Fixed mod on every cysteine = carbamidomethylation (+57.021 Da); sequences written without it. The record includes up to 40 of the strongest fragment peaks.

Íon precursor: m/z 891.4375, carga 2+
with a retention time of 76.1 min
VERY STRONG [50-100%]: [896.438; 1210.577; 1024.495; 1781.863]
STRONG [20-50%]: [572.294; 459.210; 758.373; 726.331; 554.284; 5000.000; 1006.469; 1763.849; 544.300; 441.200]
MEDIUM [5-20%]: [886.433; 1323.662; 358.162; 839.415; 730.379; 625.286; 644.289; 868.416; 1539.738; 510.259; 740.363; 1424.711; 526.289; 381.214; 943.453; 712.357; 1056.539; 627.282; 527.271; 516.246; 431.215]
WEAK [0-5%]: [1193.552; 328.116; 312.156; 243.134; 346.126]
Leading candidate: LEDTLWQGLTDEYAK
Chance of being right: 0.99
Runners-up: none
Mods: none
Molecular formula: C80H120N18O28
Mass error: +4.8 ppm
Bond coverage: 11 of 14
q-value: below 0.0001
Measured neutral mass: 1780.860 Da
Labelled peaks: 243.134 b_2, 328.116 internal EDT-H2O, 346.126 internal EDT, 358.162 b_3, 381.214 y_3, 431.215 a_4, 441.200 b_4-H2O, 459.210 b_4, 510.259 y_4, 516.246 internal DTLW, 544.300 a_5, 554.284 b_5-H2O, 572.294 b_5, 625.286 y_5, 726.331 y_6, 730.379 a_6, 740.363 b_6-H2O, 758.373 b_6, 839.415 y_7, 868.416 b_7-H2O, 886.433 b_7, 896.438 y_8, 943.453 b_8, 1024.495 y_9, 1056.539 b_9, 1193.552 y_10-NH3, 1210.577 y_10, 1323.662 y_11, 1424.711 y_12, 1539.738 y_13, 1781.863 precursor

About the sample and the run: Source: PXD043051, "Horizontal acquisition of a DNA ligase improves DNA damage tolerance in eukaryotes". Taxonomy: Adineta vaga. Conditions of this sample: material: whole animal soluble protein extract. Digestion enzyme: trypsin. MS/MS acquired on timsTOF Pro.